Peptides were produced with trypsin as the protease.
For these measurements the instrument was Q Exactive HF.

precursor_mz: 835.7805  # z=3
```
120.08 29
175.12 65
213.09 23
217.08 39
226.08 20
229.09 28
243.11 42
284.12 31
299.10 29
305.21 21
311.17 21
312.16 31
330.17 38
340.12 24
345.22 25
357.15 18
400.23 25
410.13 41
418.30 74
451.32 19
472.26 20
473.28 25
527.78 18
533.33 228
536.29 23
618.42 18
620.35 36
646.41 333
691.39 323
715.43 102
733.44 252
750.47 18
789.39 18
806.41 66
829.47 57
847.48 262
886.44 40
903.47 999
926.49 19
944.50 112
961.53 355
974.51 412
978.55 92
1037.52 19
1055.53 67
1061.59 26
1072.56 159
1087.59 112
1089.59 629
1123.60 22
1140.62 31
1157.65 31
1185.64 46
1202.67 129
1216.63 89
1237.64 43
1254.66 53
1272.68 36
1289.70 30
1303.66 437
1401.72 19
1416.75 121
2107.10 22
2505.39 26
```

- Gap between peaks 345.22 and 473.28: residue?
  The residue mass of glutamine (Q) is 128.06, which matches the gap of 128.06.

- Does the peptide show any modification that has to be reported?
  Yes, a TMTpro tag on the N-terminus.

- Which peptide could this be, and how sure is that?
  1. (tmtpro)-LDLSNNQISELAPDAFQGLR: firm, 99%

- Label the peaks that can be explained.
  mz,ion
903.47,y8
1089.59,b7
1303.66,y12
974.51,y9
961.53,b6
646.41,b3
691.39,y6
847.48,b5
733.44,b4
533.33,b2
1072.56,b7-17
1202.67,b8
1416.75,y13
944.50,b6-17
1087.59,y10
715.43,b4-18
1216.63,y11
418.30,b1
806.41,y7
175.12,y1
829.47,b5-18
1185.64,b8-17
243.11,int. NQ
886.44,y8-17
217.08,int. SE
330.17,int. ISE
620.35,y5
1272.68,b9-17
284.12,int. APD
312.16,int. ISE-18
1289.70,b9
120.08,Imm-F
229.09,int. NN
1061.59,a7
345.22,y3
473.28,y4
213.09,int. PD
305.21,cleaved tag
1401.72,b10-17
357.15,int. NNQ
618.42,a3
789.39,y7-17

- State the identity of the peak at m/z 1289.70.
  You are looking at b9 at m/z 1289.70, which corresponds to the first 9 residues (LDLSNNQIS), charge 1+.